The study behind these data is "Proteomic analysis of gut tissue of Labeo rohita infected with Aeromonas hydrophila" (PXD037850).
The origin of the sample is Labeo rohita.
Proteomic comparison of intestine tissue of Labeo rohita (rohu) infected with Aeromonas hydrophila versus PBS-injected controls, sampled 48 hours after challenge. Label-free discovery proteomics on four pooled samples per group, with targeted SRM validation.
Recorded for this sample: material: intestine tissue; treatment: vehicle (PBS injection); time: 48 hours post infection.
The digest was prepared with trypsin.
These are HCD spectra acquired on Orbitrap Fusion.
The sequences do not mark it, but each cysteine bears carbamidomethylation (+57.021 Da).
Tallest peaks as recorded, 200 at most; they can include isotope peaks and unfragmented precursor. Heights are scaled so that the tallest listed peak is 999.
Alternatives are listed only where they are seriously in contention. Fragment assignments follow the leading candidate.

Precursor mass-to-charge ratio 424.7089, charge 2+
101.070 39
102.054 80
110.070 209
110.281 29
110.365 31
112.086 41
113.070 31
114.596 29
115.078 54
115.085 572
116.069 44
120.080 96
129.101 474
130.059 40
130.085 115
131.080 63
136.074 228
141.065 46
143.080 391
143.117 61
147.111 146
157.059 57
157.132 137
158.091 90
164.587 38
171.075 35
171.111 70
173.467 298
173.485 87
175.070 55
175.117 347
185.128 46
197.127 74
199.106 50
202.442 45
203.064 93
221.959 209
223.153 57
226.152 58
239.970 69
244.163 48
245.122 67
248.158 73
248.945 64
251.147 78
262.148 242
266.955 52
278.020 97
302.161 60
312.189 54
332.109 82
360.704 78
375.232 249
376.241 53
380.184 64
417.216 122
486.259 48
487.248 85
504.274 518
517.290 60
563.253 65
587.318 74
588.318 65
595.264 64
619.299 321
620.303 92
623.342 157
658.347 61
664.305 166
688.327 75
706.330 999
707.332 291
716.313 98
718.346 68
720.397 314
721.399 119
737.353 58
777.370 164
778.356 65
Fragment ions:
- 175.117: y1 +R
- 262.148: y2 +S
- 375.232: y3 +L
- 504.274: y4 +E
- 619.299: y5 +D
- 706.330: y6 +S
- 777.370: y7 +A
- 143.080: b2 +AA
- 158.091: y1-17
- 245.122: y2-17
- 486.259: y4-18
- 487.248: y4-17
- 688.327: y6-18
- 380.184: y7-18^2+
- 115.085: a2
- 175.070: int SD-28
- 203.064: int SD
- 102.054: immonium E
- 112.086: immonium R-17
- 620.303: y5 isotope
- 707.332: y6 isotope
Likeliest peptide: AASDELSR
Probability correct: 99%
Alternatives: none
Molecular formula: C33H57N11O15
Calculated mass: 847.4036 Da
Mass error: -0.4 ppm
Backbone bonds with an ion: 7 of 7
Measured neutral mass: 847.403 Da